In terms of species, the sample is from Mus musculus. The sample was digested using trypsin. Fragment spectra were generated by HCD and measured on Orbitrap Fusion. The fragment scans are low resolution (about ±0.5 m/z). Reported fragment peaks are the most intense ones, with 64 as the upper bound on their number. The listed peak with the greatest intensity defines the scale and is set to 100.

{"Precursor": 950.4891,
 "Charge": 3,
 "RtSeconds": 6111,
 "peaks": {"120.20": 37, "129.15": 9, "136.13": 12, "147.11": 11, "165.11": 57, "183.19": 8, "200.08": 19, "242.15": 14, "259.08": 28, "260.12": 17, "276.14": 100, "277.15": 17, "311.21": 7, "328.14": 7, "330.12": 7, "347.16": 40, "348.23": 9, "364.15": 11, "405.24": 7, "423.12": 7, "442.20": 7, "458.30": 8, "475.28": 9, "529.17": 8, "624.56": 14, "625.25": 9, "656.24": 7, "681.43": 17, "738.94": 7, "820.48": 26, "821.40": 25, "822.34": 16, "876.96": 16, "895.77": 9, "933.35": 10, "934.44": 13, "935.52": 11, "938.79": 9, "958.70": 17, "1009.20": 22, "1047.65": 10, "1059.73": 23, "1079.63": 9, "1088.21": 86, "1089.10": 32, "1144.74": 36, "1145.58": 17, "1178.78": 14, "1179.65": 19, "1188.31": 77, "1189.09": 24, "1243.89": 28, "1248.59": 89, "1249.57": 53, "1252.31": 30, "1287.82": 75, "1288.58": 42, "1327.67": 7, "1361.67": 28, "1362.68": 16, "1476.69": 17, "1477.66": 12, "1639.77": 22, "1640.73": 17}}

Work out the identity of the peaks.
120.20 [imm(F)] | 136.13 [imm(Y)] | 147.11 [y1] | 242.15 [y2-H2O] | 259.08 [b2-NH3] | 260.12 [y2] | 276.14 [b2] | 330.12 [b3-NH3] | 347.16 [b3] | 442.20 [y4-H2O] | 475.28 [b4] | 625.25 [y10^2+] | 681.43 [y11^2+] | 738.94 [y12^2+] | 820.48 [y13^2+] | 876.96 [y14^2+] | 934.44 [b9] | 958.70 [y15^2+] | 1009.20 [y16^2+] | 1059.73 [y17^2+] | 1088.21 [y18^2+] | 1144.74 [y19^2+] | 1188.31 [y20^2+] | 1248.59 [y10] | 1249.57 [y10 M+1] | 1252.31 [y21^2+] | 1287.82 [y22^2+] | 1361.67 [y11] | 1362.68 [y11 M+1] | 1476.69 [y12] | 1477.66 [y12 M+1] | 1639.77 [y13] | 1640.73 [y13 M+1]

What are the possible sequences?
FQAQSLGTTYIYDIPEMFRQSLIK 0.99

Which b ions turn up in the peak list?
b2, b3, b4 and b9.

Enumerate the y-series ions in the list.
y1, y2, y10, y11, y12, y13, y14, y15, y16, y17, y18, y19, y20, y21 and y22.